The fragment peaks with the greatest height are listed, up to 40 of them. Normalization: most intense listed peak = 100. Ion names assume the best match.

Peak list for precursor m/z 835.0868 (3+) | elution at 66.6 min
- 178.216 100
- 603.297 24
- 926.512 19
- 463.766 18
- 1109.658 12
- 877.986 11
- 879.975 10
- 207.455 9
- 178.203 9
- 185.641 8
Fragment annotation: 603.297: y4; 926.512: y7; 463.766: y7++
Candidate peptides:
  IVK(+114.04)GYTLADEEEDPLIYQHR | toss-up
Observed mass: 2502.239 Da

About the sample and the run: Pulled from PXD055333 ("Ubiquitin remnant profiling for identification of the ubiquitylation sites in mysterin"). Species of origin: Homo sapiens. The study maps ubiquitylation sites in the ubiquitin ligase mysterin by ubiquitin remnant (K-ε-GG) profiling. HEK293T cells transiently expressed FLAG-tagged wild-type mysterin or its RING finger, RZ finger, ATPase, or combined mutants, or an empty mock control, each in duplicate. Recorded for this sample: strain: HEK293T; material: cells; genotype: mysterin RING finger mutant (H4014N) overexpression; extract: K-ε-GG ubiquitin remnant peptide enrichment. The enzyme used for digestion was trypsin. Which instrument and fragmentation? Orbitrap Fusion Lumos and HCD.